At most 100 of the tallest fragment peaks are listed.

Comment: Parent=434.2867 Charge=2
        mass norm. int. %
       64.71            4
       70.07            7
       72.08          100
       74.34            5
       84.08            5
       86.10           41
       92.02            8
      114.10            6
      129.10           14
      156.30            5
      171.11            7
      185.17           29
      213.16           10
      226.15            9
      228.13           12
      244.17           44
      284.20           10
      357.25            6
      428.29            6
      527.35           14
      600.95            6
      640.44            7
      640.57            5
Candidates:
1. AGVIVALPK: 99%
Formula: C41H74N10O10; Precursor mass error: -0.1 ppm; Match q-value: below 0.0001; Organism: Diaphorina citri; Neutral mass: 866.559 Da; Residues the ladder does not order: A1-V3, P8-K9
Matched peaks: {"70.07": "immonium P", "72.08": "immonium V", "84.08": "immonium K-NH3", "86.10": "immonium L/I", "129.10": "y1-H2O", "171.11": "internal VA", "185.17": "internal VI-CO", "213.16": "internal VI", "226.15": "y2-H2O", "228.13": "b3", "244.17": "y2", "284.20": "internal IVA", "357.25": "y3", "428.29": "y4", "527.35": "y5", "640.44": "y6"}

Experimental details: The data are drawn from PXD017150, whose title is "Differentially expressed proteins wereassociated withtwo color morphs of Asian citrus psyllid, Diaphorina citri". In terms of species, the sample is from Diaphorina citri. Digested with trypsin. Acquisition instrument: Q Exactive.